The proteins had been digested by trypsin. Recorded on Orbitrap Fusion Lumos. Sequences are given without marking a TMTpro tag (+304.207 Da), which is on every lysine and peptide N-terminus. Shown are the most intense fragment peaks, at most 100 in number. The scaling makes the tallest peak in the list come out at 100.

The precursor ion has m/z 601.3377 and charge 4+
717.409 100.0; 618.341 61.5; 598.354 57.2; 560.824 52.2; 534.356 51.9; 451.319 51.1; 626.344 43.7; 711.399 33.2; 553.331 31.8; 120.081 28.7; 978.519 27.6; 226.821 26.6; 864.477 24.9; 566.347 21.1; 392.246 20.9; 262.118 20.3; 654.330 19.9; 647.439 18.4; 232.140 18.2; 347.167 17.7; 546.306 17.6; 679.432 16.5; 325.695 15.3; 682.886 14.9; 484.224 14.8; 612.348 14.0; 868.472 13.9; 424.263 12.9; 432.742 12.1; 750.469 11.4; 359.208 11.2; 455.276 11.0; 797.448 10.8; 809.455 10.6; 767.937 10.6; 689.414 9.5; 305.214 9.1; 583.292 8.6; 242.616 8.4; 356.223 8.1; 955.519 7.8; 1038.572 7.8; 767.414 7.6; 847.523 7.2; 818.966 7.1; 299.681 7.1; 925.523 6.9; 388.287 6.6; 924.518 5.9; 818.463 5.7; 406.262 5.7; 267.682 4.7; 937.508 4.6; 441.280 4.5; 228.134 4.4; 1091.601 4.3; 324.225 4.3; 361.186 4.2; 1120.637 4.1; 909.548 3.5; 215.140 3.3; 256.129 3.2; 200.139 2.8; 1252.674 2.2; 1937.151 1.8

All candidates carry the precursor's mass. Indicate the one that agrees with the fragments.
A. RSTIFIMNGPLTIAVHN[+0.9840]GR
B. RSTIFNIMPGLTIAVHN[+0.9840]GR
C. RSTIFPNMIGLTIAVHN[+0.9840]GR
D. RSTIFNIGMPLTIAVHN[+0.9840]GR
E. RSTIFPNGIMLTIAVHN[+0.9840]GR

RSTIFPNMIGLTIAVHN[+0.9840]GR, choice C. Tally of matched b and y ions: 13 for A, 15 for B, 17 for C, 13 for D and 15 for E.

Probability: 98%
Fragment ions: 560.82 -> b7^2, 626.34 -> b8^2, 711.40 -> b10^2, 120.08 -> Imm-F, 654.33 -> y6, 232.14 -> y2, 347.17 -> y3, 682.89 -> b9^2, 484.22 -> y4, 455.28 -> b5^2, 809.46 -> b12-H2O^2, 767.94 -> b11^2, 305.21 -> cleaved tag, 583.29 -> y5, 242.62 -> y4^2, 1038.57 -> y10, 767.41 -> y7, 818.97 -> b12^2+i, 818.46 -> b12^2, 1120.64 -> b7, 909.55 -> b5